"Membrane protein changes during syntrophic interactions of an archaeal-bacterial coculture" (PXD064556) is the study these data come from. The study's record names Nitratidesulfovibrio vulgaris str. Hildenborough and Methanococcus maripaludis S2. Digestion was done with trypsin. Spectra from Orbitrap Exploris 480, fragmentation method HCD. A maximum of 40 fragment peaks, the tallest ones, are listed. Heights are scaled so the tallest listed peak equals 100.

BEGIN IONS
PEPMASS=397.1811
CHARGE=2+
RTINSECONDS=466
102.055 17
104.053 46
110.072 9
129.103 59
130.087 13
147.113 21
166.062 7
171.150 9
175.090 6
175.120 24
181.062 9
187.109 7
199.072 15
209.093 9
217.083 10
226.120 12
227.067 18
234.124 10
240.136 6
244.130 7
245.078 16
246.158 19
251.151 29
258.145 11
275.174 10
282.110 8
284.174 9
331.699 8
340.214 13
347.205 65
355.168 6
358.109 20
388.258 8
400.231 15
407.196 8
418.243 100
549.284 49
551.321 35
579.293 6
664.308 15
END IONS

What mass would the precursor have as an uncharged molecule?
792.348 Da [(m/z − 1.00728) × 2].

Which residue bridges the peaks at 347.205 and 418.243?
The difference is 71.038, which corresponds to alanine (A), residue mass 71.037.

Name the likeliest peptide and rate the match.
EDMATAR
Match confidence: almost certain, 99%

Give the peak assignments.
  175.120 y1 +R
  246.158 y2 +A
  347.205 y3 +T
  418.243 y4 +A
  549.284 y5 +M
  664.308 y6 +D
  245.078 b2 +ED
  400.231 y4-H2O
  227.067 b2-H2O
  358.109 b3-H2O
  102.055 a1
  217.083 a2
  226.120 int(ATA-H2O)
  244.130 int(ATA)
  104.053 Imm-M

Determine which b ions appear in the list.
b2.

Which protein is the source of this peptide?
Methyl-accepting chemotaxis protein (DVU_2738, Q727W6, Nitratidesulfovibrio vulgaris), residues 441 to 447.

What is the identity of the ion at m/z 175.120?
For m/z 175.120, the assignment is y1: the last residue (R), charge 1+.